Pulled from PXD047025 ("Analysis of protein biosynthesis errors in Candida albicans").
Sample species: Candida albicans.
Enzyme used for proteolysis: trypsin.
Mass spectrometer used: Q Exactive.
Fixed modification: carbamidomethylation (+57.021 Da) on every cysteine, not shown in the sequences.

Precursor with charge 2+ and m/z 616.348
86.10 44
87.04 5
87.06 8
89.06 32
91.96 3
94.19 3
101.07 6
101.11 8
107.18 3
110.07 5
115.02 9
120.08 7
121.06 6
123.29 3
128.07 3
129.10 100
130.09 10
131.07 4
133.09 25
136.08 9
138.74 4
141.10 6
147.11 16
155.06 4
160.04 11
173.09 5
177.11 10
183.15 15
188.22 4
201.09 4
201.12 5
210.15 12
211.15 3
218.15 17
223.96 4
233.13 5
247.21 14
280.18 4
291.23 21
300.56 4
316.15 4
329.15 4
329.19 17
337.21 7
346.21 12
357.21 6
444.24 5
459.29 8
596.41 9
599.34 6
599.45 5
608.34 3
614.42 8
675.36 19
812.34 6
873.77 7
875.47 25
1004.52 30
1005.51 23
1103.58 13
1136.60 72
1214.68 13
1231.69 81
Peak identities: 129.10 = y1-H2O; 1231.69 = p; 86.10 = imm. L/I; 1004.52 = y9; 875.47 = y8; 675.36 = y6; 218.15 = y2; 147.11 = y1; 1103.58 = y10; 346.21 = y3; 130.09 = y1-NH3; 459.29 = y4; 101.11 = a1; 101.07 = imm. Q; 357.21 = b3; 201.12 = y2-NH3; 444.24 = b4; 211.15 = b2-NH3
Top candidate: KVESLSELQAK
How sure: 99%
Other contenders: none
Intensity explained: 48%
Bond coverage: 9 of 10
Taxon: Candida albicans
Neutral mass: 1230.681 Da
Residues the ladder does not order: S6-E7